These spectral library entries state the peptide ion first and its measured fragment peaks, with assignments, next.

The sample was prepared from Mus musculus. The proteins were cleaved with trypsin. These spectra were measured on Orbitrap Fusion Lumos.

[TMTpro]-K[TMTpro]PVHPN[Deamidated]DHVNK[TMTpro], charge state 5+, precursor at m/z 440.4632
1) (110.071 m/z, 100) [immonium H]
2) (111.073 m/z, 5) [immonium H 13C]
3) (169.133 m/z, 3)
4) (209.139 m/z, 3) [int. VH-CO]
5) (219.092 m/z, 4)
6) (225.097 m/z, 5) [int. DH-CO]
7) (232.176 m/z, 3)
8) (237.134 m/z, 5) [int. VH]
9) (253.093 m/z, 7) [int. DH]
10) (305.213 m/z, 43) [intact tag]
11) (322.240 m/z, 4)
12) (323.224 m/z, 6)
13) (328.113 m/z, 16) [int. PN[Deamidated]D]
14) (334.186 m/z, 3) [int. PVH]
15) (348.238 m/z, 3)
16) (352.160 m/z, 3) [int. DHV]
17) (368.119 m/z, 6) [int. N[Deamidated]DH]
18) (368.759 m/z, 5)
19) (388.287 m/z, 24)
20) (396.113 m/z, 4)
21) (417.787 m/z, 9) [b2++]
22) (437.177 m/z, 22)
23) (447.161 m/z, 4)
24) (451.318 m/z, 40) [y1]
25) (459.332 m/z, 11)
26) (461.304 m/z, 4)
27) (465.172 m/z, 30) [int. HPN[Deamidated]D]
28) (506.288 m/z, 3)
29) (535.349 m/z, 3)
30) (536.244 m/z, 10)
31) (548.335 m/z, 6) [y2-NH3]
32) (564.240 m/z, 10) [int. PN[Deamidated]DHV]
33) (564.359 m/z, 3)
34) (565.361 m/z, 77) [y2]
35) (576.327 m/z, 4)
36) (576.377 m/z, 3)
37) (661.295 m/z, 3) [int. PVHPN[Deamidated]D]
38) (664.429 m/z, 14) [y3]
39) (678.282 m/z, 6) [int. PN[Deamidated]DHVN]
40) (709.520 m/z, 4) [a1]
41) (737.515 m/z, 52) [b1]
42) (745.503 m/z, 3)
43) (778.517 m/z, 6)
44) (801.489 m/z, 7) [y4]
45) (887.577 m/z, 3)
46) (905.640 m/z, 46) [a3]
47) (910.556 m/z, 4)
48) (916.515 m/z, 5) [y5]
49) (933.634 m/z, 91) [b3]
50) (968.457 m/z, 3)
51) (974.474 m/z, 3)
52) (1031.542 m/z, 7) [y6]
53) (1042.698 m/z, 17) [a4]
54) (1070.694 m/z, 42) [b4]
55) (1110.582 m/z, 3) [y7-H2O]
56) (1128.593 m/z, 28) [y7]
57) (1161.778 m/z, 4)
58) (1282.773 m/z, 10) [b6]
59) (1318.830 m/z, 66)
60) (1350.742 m/z, 4)
61) (1397.796 m/z, 17) [b7]
62) (1506.863 m/z, 25) [a8]
63) (1534.858 m/z, 13) [b8]
64) (2185.941 m/z, 3)
Reliability: 0.99

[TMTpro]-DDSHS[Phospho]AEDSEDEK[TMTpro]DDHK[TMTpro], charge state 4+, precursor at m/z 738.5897
1) (110.071 m/z, 56) [immonium H]
2) (225.098 m/z, 11) [int. SH]
3) (230.170 m/z, 24)
4) (233.180 m/z, 10)
5) (294.119 m/z, 10)
6) (305.214 m/z, 22) [intact tag]
7) (371.178 m/z, 6) [b4-H2O++]
8) (388.288 m/z, 19)
9) (420.242 m/z, 23) [b1]
10) (423.699 m/z, 8)
11) (451.320 m/z, 45) [y1]
12) (535.269 m/z, 68) [b2]
13) (563.721 m/z, 7) [b7++]
14) (571.299 m/z, 7)
15) (588.379 m/z, 60) [y2]
16) (594.306 m/z, 7) [a3]
17) (622.301 m/z, 58) [b3]
18) (625.872 m/z, 13) [y5++]
19) (680.282 m/z, 6) [b10-H3PO4++]
20) (699.343 m/z, 6)
21) (703.406 m/z, 18) [y3]
22) (713.354 m/z, 8)
23) (731.365 m/z, 27) [a4]
24) (744.695 m/z, 7)
25) (759.359 m/z, 31) [b4]
26) (777.480 m/z, 6)
27) (818.433 m/z, 7) [y4]
28) (828.381 m/z, 67) [b5-H3PO4]
29) (850.725 m/z, 7)
30) (871.423 m/z, 24)
31) (887.069 m/z, 6)
32) (899.419 m/z, 26) [b6-H3PO4]
33) (906.088 m/z, 7)
34) (926.358 m/z, 11) [b5]
35) (1028.461 m/z, 32) [b7-H3PO4]
36) (1039.499 m/z, 9)
37) (1048.011 m/z, 7) [y13-H3PO4++]
38) (1123.502 m/z, 8)
39) (1143.488 m/z, 30) [b8-H3PO4]
40) (1235.543 m/z, 7)
41) (1241.465 m/z, 6) [b8]
42) (1379.777 m/z, 16) [y6]
43) (1412.913 m/z, 17)
44) (1427.184 m/z, 46)
45) (1436.695 m/z, 6)
46) (1474.580 m/z, 7) [b11-H3PO4]
47) (1494.804 m/z, 11) [y7]
48) (1710.883 m/z, 24) [y9]
49) (1825.909 m/z, 13) [y10]
50) (1954.953 m/z, 8) [y11]
51) (2025.994 m/z, 11) [y12]
52) (2054.111 m/z, 10)
53) (2059.129 m/z, 17)
54) (2096.014 m/z, 21)
55) (2215.254 m/z, 75)
56) (2265.990 m/z, 9) [b15-H3PO4]
57) (2319.097 m/z, 7) [y15-H3PO4]
58) (2403.050 m/z, 8) [b16-H3PO4]
59) (2516.074 m/z, 9)
60) (2532.102 m/z, 7) [y16]
61) (2693.222 m/z, 24)
62) (2835.365 m/z, 8)
63) (2837.355 m/z, 20)
64) (2854.365 m/z, 100)
Reliability: 0.95

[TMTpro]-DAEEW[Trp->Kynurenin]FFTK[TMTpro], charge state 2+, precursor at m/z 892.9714
1) (110.071 m/z, 30)
2) (111.007 m/z, 11)
3) (124.087 m/z, 20)
4) (142.734 m/z, 15)
5) (150.061 m/z, 15)
6) (152.865 m/z, 15)
7) (161.360 m/z, 14)
8) (186.533 m/z, 15)
9) (230.170 m/z, 87)
10) (233.180 m/z, 37)
11) (272.171 m/z, 23)
12) (305.214 m/z, 76) [intact tag]
13) (323.224 m/z, 18)
14) (356.144 m/z, 19)
15) (388.287 m/z, 36)
16) (393.253 m/z, 17)
17) (420.242 m/z, 100) [b1]
18) (451.320 m/z, 95) [y1]
19) (484.527 m/z, 18)
20) (491.277 m/z, 30) [b2]
21) (507.589 m/z, 20)
22) (548.372 m/z, 42)
23) (552.367 m/z, 72) [y2]
24) (592.324 m/z, 26) [a3]
25) (620.320 m/z, 54) [b3]
26) (699.436 m/z, 67) [y3]
27) (749.367 m/z, 29) [b4]
28) (830.523 m/z, 20)
29) (846.501 m/z, 47) [y4]
30) (884.468 m/z, 23)
31) (907.041 m/z, 18)
32) (911.440 m/z, 44) [a5]
33) (939.439 m/z, 65) [b5]
34) (975.142 m/z, 21)
35) (1040.497 m/z, 29)
36) (1058.505 m/z, 25) [a6]
37) (1086.505 m/z, 51) [b6]
38) (1154.652 m/z, 26)
39) (1205.578 m/z, 42) [a7]
40) (1233.574 m/z, 51) [b7]
41) (1365.715 m/z, 42)
42) (1623.803 m/z, 54)
Reliability: 0.90

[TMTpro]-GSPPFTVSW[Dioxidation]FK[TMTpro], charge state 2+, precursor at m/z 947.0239
1) (112.075 m/z, 11)
2) (120.081 m/z, 7) [immonium F]
3) (178.308 m/z, 5)
4) (230.170 m/z, 29)
5) (233.180 m/z, 11)
6) (245.095 m/z, 10)
7) (272.122 m/z, 6)
8) (289.150 m/z, 11)
9) (305.214 m/z, 21) [intact tag]
10) (328.132 m/z, 5)
11) (342.181 m/z, 9) [int. PPF]
12) (362.236 m/z, 39) [b1]
13) (388.285 m/z, 9)
14) (392.130 m/z, 8)
15) (421.273 m/z, 36) [a2]
16) (425.218 m/z, 10)
17) (443.229 m/z, 13) [int. PPFT]
18) (449.268 m/z, 84) [b2]
19) (451.320 m/z, 41) [y1]
20) (484.321 m/z, 8)
21) (498.269 m/z, 6)
22) (542.298 m/z, 9) [int. PPFTV]
23) (568.272 m/z, 9)
24) (598.390 m/z, 15) [y2]
25) (628.381 m/z, 7)
26) (646.351 m/z, 10)
27) (678.914 m/z, 5)
28) (752.445 m/z, 10)
29) (762.446 m/z, 10) [a5]
30) (790.442 m/z, 19) [b5]
31) (799.432 m/z, 19) [y3-NH3]
32) (816.459 m/z, 10) [y3]
33) (830.405 m/z, 5)
34) (863.496 m/z, 6) [a6]
35) (873.475 m/z, 10) [b6-H2O]
36) (891.488 m/z, 23) [b6]
37) (903.488 m/z, 52) [y4]
38) (949.601 m/z, 6)
39) (972.546 m/z, 12) [b7-H2O]
40) (979.650 m/z, 5)
41) (981.186 m/z, 5)
42) (990.559 m/z, 21) [b7]
43) (1002.557 m/z, 26) [y5]
44) (1077.585 m/z, 7) [b8]
45) (1094.621 m/z, 8)
46) (1103.606 m/z, 15) [y6]
47) (1140.567 m/z, 6)
48) (1215.615 m/z, 6)
49) (1284.641 m/z, 12)
50) (1286.661 m/z, 6)
51) (1290.666 m/z, 10)
52) (1347.729 m/z, 26) [y8]
53) (1383.795 m/z, 5)
54) (1383.814 m/z, 14)
55) (1442.725 m/z, 9) [b10]
56) (1444.780 m/z, 100) [y9]
57) (1530.880 m/z, 12)
58) (1531.856 m/z, 5)
59) (1588.832 m/z, 8)
60) (1624.627 m/z, 5)
61) (1644.971 m/z, 19)
62) (1663.877 m/z, 9)
63) (1731.895 m/z, 13)
64) (1732.899 m/z, 40)
Reliability: 0.90